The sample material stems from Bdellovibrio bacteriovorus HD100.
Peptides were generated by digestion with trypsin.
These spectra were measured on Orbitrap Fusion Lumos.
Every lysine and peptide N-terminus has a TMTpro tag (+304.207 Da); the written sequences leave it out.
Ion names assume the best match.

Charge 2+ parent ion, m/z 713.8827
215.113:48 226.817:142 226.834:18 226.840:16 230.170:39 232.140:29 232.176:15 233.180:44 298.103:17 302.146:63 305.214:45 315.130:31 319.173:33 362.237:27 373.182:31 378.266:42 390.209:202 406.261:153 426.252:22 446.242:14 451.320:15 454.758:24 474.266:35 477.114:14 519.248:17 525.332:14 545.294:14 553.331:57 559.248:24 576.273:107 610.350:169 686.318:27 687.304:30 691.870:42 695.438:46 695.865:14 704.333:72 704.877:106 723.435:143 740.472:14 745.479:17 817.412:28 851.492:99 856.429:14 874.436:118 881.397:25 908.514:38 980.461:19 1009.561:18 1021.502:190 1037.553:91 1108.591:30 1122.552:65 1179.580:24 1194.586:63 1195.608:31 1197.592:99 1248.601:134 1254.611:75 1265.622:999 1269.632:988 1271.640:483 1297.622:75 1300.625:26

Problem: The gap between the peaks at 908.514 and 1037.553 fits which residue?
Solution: The separation is 129.039, consistent with glutamate (E) at residue mass 129.043.

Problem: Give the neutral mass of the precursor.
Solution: That works out to 1425.751 Da: (m/z − 1.00728) × 2.

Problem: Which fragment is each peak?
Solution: 215.11 y2-NH3 | 232.14 y2 | 302.15 y3-NH3 | 305.21 cleaved tag | 315.13 internal-QGE | 319.17 y3 | 373.18 y4-NH3 | 378.27 a1 | 390.21 y4 | 406.26 b1 | 446.24 internal-FGIQ | 519.25 y5 | 525.33 a2 | 553.33 b2 | 559.25 y6-NH3 | 576.27 y6 | 610.35 b3 | 686.32 y7-H2O | 687.30 y7-NH3 | 695.44 a4 | 704.33 y7 | 704.88 parent-H2O^2+ | 723.44 b4 | 817.41 y8 | 851.49 b5 | 856.43 y9-H2O | 874.44 y9 | 908.51 b6 | 1009.56 a7 | 1021.50 y10 | 1037.55 b7 | 1108.59 b8

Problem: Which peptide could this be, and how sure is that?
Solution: TFGIQGEASGR
Match confidence: high

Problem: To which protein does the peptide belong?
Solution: Lipoate-protein ligase A (lplA, P60809), residues 111 to 121.

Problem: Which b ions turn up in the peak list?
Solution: b1, b2, b3, b4, b5, b6, b7 and b8.

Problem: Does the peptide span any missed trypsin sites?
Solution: None present.